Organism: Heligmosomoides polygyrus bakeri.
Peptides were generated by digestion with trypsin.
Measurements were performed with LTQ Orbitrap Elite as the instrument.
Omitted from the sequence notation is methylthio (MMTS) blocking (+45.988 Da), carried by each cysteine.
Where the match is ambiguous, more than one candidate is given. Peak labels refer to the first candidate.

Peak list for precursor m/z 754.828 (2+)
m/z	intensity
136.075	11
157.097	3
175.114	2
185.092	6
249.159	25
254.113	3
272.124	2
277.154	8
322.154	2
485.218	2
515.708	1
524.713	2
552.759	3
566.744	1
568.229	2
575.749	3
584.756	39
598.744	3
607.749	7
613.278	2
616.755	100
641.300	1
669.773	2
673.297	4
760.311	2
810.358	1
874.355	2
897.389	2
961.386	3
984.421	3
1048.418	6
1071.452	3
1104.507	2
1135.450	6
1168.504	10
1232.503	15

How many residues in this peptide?
A total of 12 residues.

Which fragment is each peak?
616.755: y10++
584.756: y10-CH4SO++
249.159: a2
1232.503: y10
136.075: Y immonium
1168.504: y10-CH4SO
277.154: b2
607.749: y10-H2O++
1135.450: y9
185.092: int. PS
1048.418: y8
673.297: y11++
1071.452: y9-CH4SO
984.421: y8-CH4SO
961.386: y7
157.097: int. PS-CO
254.113: int. PSS-H2O
568.229: y9++
613.278: y4
874.355: y6
485.218: y3
272.124: int. PSS
322.154: y2
524.713: y8++
897.389: y7-CH4SO
760.311: y5
641.300: y11-CH4SO++
810.358: y6-CH4SO
515.708: y8-H2O++

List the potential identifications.
YLPSSSNM(ox)QYM(ox)R, probability 99%